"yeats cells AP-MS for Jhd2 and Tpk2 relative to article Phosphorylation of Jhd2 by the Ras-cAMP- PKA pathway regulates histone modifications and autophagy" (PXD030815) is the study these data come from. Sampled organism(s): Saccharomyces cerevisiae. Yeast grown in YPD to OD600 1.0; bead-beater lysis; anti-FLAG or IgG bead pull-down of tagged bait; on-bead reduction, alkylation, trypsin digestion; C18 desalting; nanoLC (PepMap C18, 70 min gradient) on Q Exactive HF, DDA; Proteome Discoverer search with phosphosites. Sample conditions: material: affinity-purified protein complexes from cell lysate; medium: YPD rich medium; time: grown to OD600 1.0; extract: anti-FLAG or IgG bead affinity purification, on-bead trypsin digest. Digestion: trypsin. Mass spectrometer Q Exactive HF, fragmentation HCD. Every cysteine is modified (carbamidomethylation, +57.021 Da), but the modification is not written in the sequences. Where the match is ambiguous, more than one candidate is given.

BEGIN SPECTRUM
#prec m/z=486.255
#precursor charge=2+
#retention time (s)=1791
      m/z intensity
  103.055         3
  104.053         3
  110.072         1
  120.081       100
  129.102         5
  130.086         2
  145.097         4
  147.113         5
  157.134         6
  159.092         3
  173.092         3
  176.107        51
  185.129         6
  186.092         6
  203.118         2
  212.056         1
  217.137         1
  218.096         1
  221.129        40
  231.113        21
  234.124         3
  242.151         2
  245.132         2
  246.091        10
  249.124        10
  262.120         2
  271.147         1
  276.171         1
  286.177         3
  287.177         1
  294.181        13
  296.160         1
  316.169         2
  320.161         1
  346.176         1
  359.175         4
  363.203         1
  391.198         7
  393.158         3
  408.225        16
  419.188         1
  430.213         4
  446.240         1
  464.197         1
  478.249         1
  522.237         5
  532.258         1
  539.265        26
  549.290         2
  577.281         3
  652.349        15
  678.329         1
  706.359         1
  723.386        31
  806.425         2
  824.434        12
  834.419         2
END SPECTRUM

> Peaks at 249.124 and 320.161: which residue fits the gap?
Peak-to-peak difference 71.037; matches alanine (A), residue mass 71.037.

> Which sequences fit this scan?
FTAIMNFK
Conf.: very high

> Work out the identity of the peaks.
y1 (147.113), y2 (294.181), y3 (408.225), y4 (539.265), y5 (652.349), y6 (723.386), y7 (824.434), b2 (249.124), b3 (320.161), b6 (678.329), y1-H2O (129.102), y1-NH3 (130.086), y2-H2O (276.171), y3-NH3 (391.198), y4-NH3 (522.237), y6-NH3 (706.359), y7-H2O (806.425), b2-H2O (231.113), a2 (221.129), int TA-CO (145.097), int AI-CO (157.134), int TA (173.092), int AI (185.129), int IM-CO (217.137), int MN-CO (218.096), int NF-CO (234.124), int IM (245.132), int MN (246.091), int NF (262.120), int TAI (286.177), int AIM (316.169), int IMN (359.175), int MNF (393.158), int AIMN (430.213), imm(M) (104.053), imm(F) (120.081)